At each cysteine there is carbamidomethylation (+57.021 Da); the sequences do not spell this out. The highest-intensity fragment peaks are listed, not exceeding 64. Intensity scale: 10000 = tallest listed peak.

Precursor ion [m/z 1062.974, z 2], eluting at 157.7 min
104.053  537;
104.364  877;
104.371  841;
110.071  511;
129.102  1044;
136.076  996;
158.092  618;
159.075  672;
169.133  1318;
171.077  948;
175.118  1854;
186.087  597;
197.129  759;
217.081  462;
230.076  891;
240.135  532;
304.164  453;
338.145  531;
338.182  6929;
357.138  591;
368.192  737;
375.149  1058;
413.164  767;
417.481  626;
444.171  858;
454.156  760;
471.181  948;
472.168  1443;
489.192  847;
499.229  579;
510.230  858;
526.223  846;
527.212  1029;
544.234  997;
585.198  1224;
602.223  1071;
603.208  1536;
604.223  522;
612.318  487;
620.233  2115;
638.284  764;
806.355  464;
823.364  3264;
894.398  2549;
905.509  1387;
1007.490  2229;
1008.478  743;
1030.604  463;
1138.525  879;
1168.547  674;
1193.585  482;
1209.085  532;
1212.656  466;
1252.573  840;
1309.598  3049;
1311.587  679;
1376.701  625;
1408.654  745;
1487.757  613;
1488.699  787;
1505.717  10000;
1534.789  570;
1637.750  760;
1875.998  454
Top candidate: TGTDNMPVGNMLAGQQGDYR
Assignment confidence: secure
Modified residues: none | Theoretical neutral mass: 2123.9364 Da | Matched intensity: 71% | Backbone bonds with an ion: 15 of 19 | Neutral mass: 2123.933 Da | Order not fixed by the main ion series: T1-G2, T3-D4, G14-Q15, G17-D18
Identified fragments:
| m/z | ion |
|---|---|
| 104.053 | M immonium |
| 136.076 | Y immonium |
| 158.092 | y1-NH3 |
| 159.075 | b2 |
| 169.133 | internal PV-CO |
| 175.118 | y1 |
| 186.087 | internal GQ |
| 197.129 | internal PV |
| 217.081 | internal TD |
| 230.076 | internal DN |
| 338.182 | y2 |
| 357.138 | b4-H2O |
| 368.192 | internal PVGN |
| 375.149 | b4 |
| 471.181 | b5-H2O |
| 472.168 | b5-NH3 |
| 489.192 | b5 |
| 499.229 | internal PVGNM |
| 510.230 | y4 |
| 602.223 | b6-H2O |
| 603.208 | b6-NH3 |
| 612.318 | internal PVGNML |
| 620.233 | b6 |
| 638.284 | y5 |
| 806.355 | y7-NH3 |
| 823.364 | y7 |
| 894.398 | y8 |
| 1007.490 | y9 |
| 1138.525 | y10 |
| 1252.573 | y11 |
| 1309.598 | y12 |
| 1408.654 | y13 |
| 1488.699 | y14-NH3 |
| 1505.717 | y14 |

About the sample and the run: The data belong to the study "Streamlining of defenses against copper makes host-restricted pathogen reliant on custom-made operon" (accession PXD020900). The sample under study is from Bordetella bronchiseptica. Proteins were cut into peptides with trypsin. Run on Q Exactive.